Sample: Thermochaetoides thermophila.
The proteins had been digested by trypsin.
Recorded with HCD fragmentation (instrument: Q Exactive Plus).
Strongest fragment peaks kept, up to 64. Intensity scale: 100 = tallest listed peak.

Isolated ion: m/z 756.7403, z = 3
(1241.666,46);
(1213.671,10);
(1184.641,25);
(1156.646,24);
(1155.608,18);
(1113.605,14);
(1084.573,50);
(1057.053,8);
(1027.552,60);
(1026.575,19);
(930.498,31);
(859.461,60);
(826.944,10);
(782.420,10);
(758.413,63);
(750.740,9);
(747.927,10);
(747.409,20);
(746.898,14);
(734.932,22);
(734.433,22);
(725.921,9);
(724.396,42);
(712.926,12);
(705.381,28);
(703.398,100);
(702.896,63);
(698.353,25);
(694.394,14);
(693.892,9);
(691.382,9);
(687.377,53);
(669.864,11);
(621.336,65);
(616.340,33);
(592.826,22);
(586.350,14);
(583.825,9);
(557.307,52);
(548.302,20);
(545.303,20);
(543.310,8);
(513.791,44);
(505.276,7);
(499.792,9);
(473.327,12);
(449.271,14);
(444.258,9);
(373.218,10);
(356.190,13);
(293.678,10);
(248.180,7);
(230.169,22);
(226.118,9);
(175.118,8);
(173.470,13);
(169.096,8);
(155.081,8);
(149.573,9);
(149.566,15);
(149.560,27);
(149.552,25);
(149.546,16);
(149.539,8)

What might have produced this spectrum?
(+229.16)-RAEPTLESAGPATAAATAPTR
ID confidence: 99%

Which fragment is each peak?
y1 = 175.118 | y3 = 373.218 | y4 = 444.258 | y5 = 545.303 | y6 = 616.340 | y7 = 687.377 | y8 = 758.413 | y9 = 859.461 | y10 = 930.498 | y11 = 1027.552 | y12 = 1084.573 | y13 = 1155.608 | b3 = 586.350 | b3 2+ = 293.678 | b6 2+ = 449.271 | b7 = 1026.575 | b7 2+ = 513.791 | b8 = 1113.605 | b8 2+ = 557.307 | b9 = 1184.641 | b9 2+ = 592.826 | b10 = 1241.666 | b10 2+ = 621.336 | b11 2+ = 669.864 | b12 2+ = 705.381 | b15 2+ = 826.944 | y3-NH3 = 356.190 | b7-NH3 2+ = 505.276 | b8-H2O 2+ = 548.302 | b9-H2O 2+ = 583.825 | b13-H2O 2+ = 746.898 | b14-H2O 2+ = 782.420 | a9 = 1156.646 | a10 = 1213.671 | p-H2O 3+ = 750.740 | internal GP = 155.081 | internal PA = 169.096 | internal AGP = 226.118 | tag ion = 230.169

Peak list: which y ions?
y1, y3, y4, y5, y6, y7, y8, y9, y10, y11, y12 and y13.

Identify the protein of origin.
Mob1 family protein (CTHT_0033030, G0S5I0, Chaetomium thermophilum), residues 407 to 427.

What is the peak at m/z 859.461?
m/z 859.461 represents y9, namely the last 9 residues (TAAATAPTR), charge 1+.